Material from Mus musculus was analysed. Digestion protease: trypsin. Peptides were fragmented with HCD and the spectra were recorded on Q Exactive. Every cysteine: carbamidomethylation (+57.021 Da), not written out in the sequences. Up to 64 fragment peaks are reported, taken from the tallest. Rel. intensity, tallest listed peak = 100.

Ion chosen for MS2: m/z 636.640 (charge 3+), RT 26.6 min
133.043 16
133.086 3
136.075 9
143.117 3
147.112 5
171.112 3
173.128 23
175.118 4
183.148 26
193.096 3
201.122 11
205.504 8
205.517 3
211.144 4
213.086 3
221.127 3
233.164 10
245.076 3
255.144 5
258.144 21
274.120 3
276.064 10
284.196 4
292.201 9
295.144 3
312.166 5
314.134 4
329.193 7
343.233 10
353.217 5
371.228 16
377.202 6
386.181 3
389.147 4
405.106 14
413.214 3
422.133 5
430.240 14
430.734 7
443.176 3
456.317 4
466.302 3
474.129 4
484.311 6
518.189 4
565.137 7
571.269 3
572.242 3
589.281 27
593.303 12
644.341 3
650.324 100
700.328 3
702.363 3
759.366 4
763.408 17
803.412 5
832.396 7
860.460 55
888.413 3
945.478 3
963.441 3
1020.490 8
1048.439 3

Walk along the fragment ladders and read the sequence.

The precursor's neutral mass is 1906.898 Da, given m/z 636.640 and charge 3+.

y series, read from the C-terminus, beginning at water plus a proton (19.018):
y1 175.118: +156.100 = R
y3 329.193: +154.075 = a gap (could be G + P, in either order)
y4 430.240: +101.047 = T
y5 593.303: +163.063 = Y
y6 650.324: +57.021 = G
y7 763.408: +113.084 = L/I
y8 860.460: +97.052 = P
y9 1020.490: +160.030 = C(+57.02)
Difference between MH+ and the last y ion: 887.42 = a gap, not read here

The b series is read from the N-terminus and starts from a proton (1.007):
b2 201.122: +200.115 = a gap (could be L/I + S, or T + V, in either order)
b3 258.144: +57.022 = G
b4 371.228: +113.084 = L/I
b5 484.311: +113.083 = L/I
b6 644.341: +160.030 = C(+57.02)
b7 759.366: +115.025 = D
b8 888.413: +129.047 = E
b9 1048.439: +160.026 = C(+57.02)

Together the steps give <gap 200.115>GLLCDECPLGYT<gap 154.075>R, with each open stretch written as its mass. L = Leu or Ile.

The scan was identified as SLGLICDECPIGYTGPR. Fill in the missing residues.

200.115 Da is SL, whose residues add up to 200.116.
154.075 Da is GP, whose residues add up to 154.074.
Whole peptide: calculated 1906.892 Da, measured 1906.898.

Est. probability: 0.99
Ion assignments: 650.324 y6 | 860.460 y8 | 183.148 internal PI-CO | 173.128 a2 | 258.144 b3 | 763.408 y7 | 133.043 C(cam) immonium | 371.228 b4 | 405.106 internal CDE | 430.240 y4 | 593.303 y5 | 201.122 b2 | 276.064 internal CD | 343.233 a4 | 136.075 Y immonium | 1020.490 y9 | 565.137 internal CDEC | 430.734 y8²⁺ | 329.193 y3 | 484.311 b5 | 255.144 y2-NH3 | 312.166 y3-NH3 | 353.217 b4-H2O | 211.144 internal PI | 175.118 y1 | 456.317 a5 | 284.196 internal LGL | 518.189 internal ICDE | 759.366 b7 | 389.147 internal ICD | 245.076 internal DE | 413.214 y4-NH3 | 274.120 internal IC | 143.117 internal LG-CO | 1048.439 b9 | 466.302 b5-H2O | 171.112 internal LG | 888.413 b8 | 644.341 b6
Further peaks fit a co-eluting peptide: LFTFHADICTLPDTEK [z=3] - 147.112 y1 | 377.202 y3 | 589.281 y5 | 702.363 y6 | 803.412 y7 | 832.396 b7 | 945.478 b8 | 963.441 y8